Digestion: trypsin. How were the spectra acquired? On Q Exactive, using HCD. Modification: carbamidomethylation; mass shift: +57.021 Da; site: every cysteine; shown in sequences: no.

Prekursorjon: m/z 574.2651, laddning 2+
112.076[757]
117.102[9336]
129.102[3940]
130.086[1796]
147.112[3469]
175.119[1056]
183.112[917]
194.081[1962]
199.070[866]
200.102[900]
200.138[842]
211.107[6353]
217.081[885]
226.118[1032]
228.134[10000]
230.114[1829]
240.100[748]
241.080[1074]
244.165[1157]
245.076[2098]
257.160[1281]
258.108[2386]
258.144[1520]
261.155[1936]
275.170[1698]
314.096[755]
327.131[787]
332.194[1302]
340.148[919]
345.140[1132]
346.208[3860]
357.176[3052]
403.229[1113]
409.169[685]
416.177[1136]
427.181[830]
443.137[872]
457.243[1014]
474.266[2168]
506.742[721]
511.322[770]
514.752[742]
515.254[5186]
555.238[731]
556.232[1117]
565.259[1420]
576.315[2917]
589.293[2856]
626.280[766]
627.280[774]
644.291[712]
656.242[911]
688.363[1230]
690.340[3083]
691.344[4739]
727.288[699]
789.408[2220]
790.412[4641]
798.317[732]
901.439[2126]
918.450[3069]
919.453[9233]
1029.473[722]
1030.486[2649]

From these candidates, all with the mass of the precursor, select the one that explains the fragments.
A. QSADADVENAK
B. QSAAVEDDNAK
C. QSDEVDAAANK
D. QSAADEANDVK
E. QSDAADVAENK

Candidate C. Ion types: b and y; matched: 2 for A, 3 for B, 7 for C, 1 for D and 2 for E.

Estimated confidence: 99%
Fragment assignments:
| m/z | ion |
|---|---|
| 129.102 | y1-H2O |
| 130.086 | y1-NH3 |
| 147.112 | y1 |
| 199.070 | b2-NH3 |
| 261.155 | y2 |
| 314.096 | b3-NH3 |
| 332.194 | y3 |
| 403.229 | y4 |
| 443.137 | b4-NH3 |
| 457.243 | y5-NH3 |
| 474.266 | y5 |
| 565.259 | precursor-H2O++ |
| 589.293 | y6 |
| 688.363 | y7 |
| 727.288 | b7-H2O |
| 798.317 | b8-H2O |